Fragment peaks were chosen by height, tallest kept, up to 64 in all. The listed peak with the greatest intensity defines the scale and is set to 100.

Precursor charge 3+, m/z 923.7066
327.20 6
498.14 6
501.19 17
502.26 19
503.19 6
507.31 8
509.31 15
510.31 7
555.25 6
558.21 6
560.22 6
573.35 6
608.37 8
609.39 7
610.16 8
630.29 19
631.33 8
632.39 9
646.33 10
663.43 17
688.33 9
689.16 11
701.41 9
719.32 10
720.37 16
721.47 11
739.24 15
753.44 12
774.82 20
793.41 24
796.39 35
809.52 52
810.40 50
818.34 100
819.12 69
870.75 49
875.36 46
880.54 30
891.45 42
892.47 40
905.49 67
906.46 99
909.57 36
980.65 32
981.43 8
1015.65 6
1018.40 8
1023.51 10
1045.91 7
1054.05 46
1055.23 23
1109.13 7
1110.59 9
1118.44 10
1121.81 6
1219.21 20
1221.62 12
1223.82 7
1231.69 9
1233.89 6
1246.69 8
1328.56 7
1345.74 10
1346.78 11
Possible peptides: {"SSSASNEFVPNTSDN[Deamidated]NNNSNN[Deamidated]HNM[Oxidation]R": "very low", "SSSASNEFVPNTSDNNN[Deamidated]NSNN[Deamidated]HNM[Oxidation]R": "very low", "SSSASNEFVPNTSDNN[Deamidated]NNSNN[Deamidated]HNM[Oxidation]R": "very low", "SSSASNEFVPNTSDN[Deamidated]NNN[Deamidated]SNNHNM[Oxidation]R": "very low"}
The doubt is over which residue is modified.
Measured neutral mass: 2768.098 Da
Annotation for the first candidate:
327.20 6 n/a
498.14 6 n/a
501.19 17 n/a
502.26 19 y8²⁺
503.19 6 n/a
507.31 8 n/a
509.31 15 n/a
510.31 7 n/a
555.25 6 y4-H2O
558.21 6 n/a
560.22 6 n/a
573.35 6 y4
608.37 8 n/a
609.39 7 n/a
610.16 8 n/a
630.29 19 n/a
631.33 8 n/a
632.39 9 n/a
646.33 10 n/a
663.43 17 b7
688.33 9 y5
689.16 11 n/a
701.41 9 n/a
719.32 10 n/a
720.37 16 n/a
721.47 11 n/a
739.24 15 n/a
753.44 12 n/a
774.82 20 y13²⁺
793.41 24 b8-NH3
796.39 35 n/a
809.52 52 n/a
810.40 50 n/a
818.34 100 n/a
819.12 69 n/a
870.75 49 n/a
875.36 46 n/a
880.54 30 n/a
891.45 42 b9-H2O
892.47 40 n/a
905.49 67 n/a
906.46 99 n/a
909.57 36 b9
980.65 32 y17²⁺
981.43 8 n/a
1015.65 6 n/a
1018.40 8 n/a
1023.51 10 n/a
1045.91 7 n/a
1054.05 46 y18²⁺
1055.23 23 n/a
1109.13 7 n/a
1110.59 9 n/a
1118.44 10 y19²⁺
1121.81 6 n/a
1219.21 20 y21²⁺
1221.62 12 b12
1223.82 7 n/a
1231.69 9 y10
1233.89 6 n/a
1246.69 8 n/a
1328.56 7 y11-H2O
1345.74 10 n/a
1346.78 11 y11

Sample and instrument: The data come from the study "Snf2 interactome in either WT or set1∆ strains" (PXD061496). In terms of species, the sample is from Saccharomyces cerevisiae. The study asks whether the histone H3K4 methyltransferase complex SET1C/COMPASS interacts with and methylates the SWI/SNF remodeler subunit Snf2 in vivo. GFP-tagged Snf2 was affinity-purified with GFP nanobodies from wild-type and set1 deletion yeast strains (three biological replicates each, plus untagged controls), and co-purifying proteins and modifications were identified by LC-MS/MS. Sample details: material: Snf2-GFP affinity purification; extract: GFP nanobody pull-down, in-gel trypsin digest. Digestion: trypsin. Source instrument: Orbitrap Fusion. The fragment scans are low resolution (about ±0.5 m/z).